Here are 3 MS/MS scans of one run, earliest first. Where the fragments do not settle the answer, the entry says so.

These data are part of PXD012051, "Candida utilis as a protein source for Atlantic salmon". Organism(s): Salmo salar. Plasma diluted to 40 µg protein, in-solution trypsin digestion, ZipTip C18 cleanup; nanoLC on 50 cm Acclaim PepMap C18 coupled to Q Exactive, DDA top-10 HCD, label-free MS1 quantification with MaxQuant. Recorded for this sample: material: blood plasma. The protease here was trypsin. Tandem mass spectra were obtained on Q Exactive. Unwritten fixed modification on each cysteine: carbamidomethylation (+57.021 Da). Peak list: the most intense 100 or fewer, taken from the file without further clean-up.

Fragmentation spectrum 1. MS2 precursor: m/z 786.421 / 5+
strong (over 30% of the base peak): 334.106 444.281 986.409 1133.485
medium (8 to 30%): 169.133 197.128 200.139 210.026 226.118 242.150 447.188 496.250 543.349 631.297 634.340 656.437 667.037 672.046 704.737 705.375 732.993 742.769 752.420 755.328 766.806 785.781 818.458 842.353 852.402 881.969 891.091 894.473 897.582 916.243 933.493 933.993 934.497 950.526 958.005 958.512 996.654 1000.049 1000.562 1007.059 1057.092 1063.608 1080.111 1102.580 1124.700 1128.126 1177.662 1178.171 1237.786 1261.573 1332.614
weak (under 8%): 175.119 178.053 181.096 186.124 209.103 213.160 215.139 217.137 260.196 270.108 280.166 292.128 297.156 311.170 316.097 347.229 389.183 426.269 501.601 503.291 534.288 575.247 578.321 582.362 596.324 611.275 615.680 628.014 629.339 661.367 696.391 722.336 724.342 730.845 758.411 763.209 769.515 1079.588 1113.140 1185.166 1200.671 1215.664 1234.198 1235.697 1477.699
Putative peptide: VPAHAVITRPETRGDVVSILLELQAKFGSSGSDSSFR isolated at M+1 (prob. 90%)
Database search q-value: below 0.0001; Precursor neutral mass: 3927.069 Da (M+1 peak)
Peak assignments: {"175.119": "y1", "496.250": "y4", "611.275": "y5", "755.328": "y7", "842.353": "y8", "986.409": "y10", "1133.485": "y11", "1261.573": "y12", "631.297": "y12(2+)", "1332.614": "y13", "730.845": "y14(2+)", "197.128": "b2", "534.288": "b15(3+)", "629.339": "b18(3+)", "1000.049": "b19(2+)", "667.037": "b19(3+)", "704.737": "b20(3+)", "1113.140": "b21(2+)", "1177.662": "b22(2+)", "1234.198": "b23(2+)", "722.336": "y14-17(2+)", "169.133": "a2", "292.128": "FGS internal", "1178.171": "b22(2+) iso1"}

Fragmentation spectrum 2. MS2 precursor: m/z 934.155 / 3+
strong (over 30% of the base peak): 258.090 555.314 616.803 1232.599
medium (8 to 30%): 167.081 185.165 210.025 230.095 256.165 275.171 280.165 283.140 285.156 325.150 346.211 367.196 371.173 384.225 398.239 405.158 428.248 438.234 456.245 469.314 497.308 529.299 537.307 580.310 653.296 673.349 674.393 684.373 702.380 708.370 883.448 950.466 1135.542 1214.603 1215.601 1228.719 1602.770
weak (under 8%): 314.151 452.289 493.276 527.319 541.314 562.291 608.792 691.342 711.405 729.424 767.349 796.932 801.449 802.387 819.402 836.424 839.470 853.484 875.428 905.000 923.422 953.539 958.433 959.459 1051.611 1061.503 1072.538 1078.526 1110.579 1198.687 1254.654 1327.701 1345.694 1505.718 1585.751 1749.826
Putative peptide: KNPEMITIGIDM(ox)EPIFNAINKHTR isolated at M+2 (prob. 20%) or KNPEM(ox)ITIGIDMEPIFNAINKHTR isolated at M+2 (prob. 15%) or another sequence or form (prob. 65%)
These differ only in where the modification sits.
Precursor neutral mass: 2799.443 Da (M+2 peak)
Peak assignments for the leading candidate: {"541.314": "y4", "839.470": "y7", "953.539": "y8", "1585.751": "b14", "1072.538": "b19(2+)"}

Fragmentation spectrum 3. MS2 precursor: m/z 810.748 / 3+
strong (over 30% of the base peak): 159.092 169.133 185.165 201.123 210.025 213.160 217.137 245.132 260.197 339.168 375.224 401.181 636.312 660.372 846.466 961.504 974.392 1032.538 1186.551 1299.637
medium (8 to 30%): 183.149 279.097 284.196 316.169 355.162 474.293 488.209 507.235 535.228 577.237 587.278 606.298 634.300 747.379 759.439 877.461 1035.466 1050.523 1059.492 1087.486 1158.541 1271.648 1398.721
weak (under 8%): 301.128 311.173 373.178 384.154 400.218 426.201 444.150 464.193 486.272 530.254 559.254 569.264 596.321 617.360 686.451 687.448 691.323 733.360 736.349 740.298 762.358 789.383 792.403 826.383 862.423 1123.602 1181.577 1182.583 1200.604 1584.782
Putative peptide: IVAYYHVGAD(-h2o)DLVADSVWVDIK (prob. 45%) or IVAYYHVGADD(-h2o)LVADSVWVDIK (prob. 45%) or another sequence or form (prob. 10%)
These differ only in where the modification sits.
Precursor neutral mass: 2429.222 Da
Peak assignments for the leading candidate: {"260.197": "y2", "375.224": "y3", "474.293": "y4", "660.372": "y5", "759.439": "y6", "961.504": "y8", "1032.538": "y9", "213.160": "b2", "284.196": "b3", "747.379": "b6", "1186.551": "b11", "1299.637": "b12", "1398.721": "b13", "1584.782": "b15", "185.165": "a2", "1271.648": "a12", "301.128": "YH internal", "401.181": "WVD internal", "464.193": "YYH internal", "535.228": "AYYH internal", "159.092": "immonium W"}